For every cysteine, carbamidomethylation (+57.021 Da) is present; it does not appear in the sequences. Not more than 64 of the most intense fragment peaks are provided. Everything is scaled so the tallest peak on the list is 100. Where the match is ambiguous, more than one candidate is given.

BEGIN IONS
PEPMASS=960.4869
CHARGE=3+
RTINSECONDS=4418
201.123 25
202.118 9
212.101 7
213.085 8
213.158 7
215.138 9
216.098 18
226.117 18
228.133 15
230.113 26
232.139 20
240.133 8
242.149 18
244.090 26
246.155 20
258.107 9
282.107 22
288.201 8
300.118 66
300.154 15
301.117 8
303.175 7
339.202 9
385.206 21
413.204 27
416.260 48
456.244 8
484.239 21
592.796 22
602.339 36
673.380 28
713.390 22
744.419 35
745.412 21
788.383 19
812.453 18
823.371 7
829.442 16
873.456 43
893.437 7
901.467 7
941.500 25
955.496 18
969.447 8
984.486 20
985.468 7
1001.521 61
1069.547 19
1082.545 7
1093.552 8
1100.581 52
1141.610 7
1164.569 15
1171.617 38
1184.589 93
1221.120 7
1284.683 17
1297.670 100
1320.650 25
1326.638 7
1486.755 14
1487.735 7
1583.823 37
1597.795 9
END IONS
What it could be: no reliable match
Measured neutral mass: 2878.439 Da

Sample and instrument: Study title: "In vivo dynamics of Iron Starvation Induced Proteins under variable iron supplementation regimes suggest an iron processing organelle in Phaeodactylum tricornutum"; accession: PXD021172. The sample material stems from Phaeodactylum tricornutum. Sample details: material: cells. Protease for the digest: trypsin. Which instrument? Q Exactive Plus.